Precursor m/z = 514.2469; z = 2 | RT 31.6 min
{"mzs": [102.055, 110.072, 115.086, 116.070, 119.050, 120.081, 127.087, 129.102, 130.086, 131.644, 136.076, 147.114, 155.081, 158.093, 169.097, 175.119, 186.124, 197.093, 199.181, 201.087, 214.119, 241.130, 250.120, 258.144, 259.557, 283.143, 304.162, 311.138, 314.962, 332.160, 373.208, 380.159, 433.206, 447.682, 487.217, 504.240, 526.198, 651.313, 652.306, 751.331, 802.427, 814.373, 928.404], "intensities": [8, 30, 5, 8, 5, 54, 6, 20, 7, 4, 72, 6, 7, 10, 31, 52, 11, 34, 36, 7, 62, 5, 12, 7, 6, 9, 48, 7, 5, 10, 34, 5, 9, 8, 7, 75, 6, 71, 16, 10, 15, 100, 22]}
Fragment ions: 175.119 = y1, 304.162 = y2, 433.206 = y3, 504.240 = y4, 651.313 = y5, 814.373 = y6, 928.404 = y7, 214.119 = b2, 158.093 = y1-NH3, 487.217 = y4-NH3, 197.093 = b2-NH3, 186.124 = a2, 201.087 = internal AE, 283.143 = internal YF-CO, 311.138 = internal YF, 102.055 = imm. E, 120.081 = imm. F, 136.076 = imm. Y
Best hit: VNYFAEER 99%
Modifications: none; Molecular formula: C46H66N12O15; Calculated monoisotopic mass: 1026.4771 Da; Explained intensity: 68%; Bonds covered: 7 of 7; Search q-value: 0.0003; Precursor neutral mass: 1026.479 Da

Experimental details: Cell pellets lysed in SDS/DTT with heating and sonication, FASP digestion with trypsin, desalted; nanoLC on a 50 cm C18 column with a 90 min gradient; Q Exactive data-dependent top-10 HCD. Conditions of this sample: organism: Treponema pedis; material: cell pellet. For digestion, trypsin was used. Measurements were performed with Q Exactive as the instrument.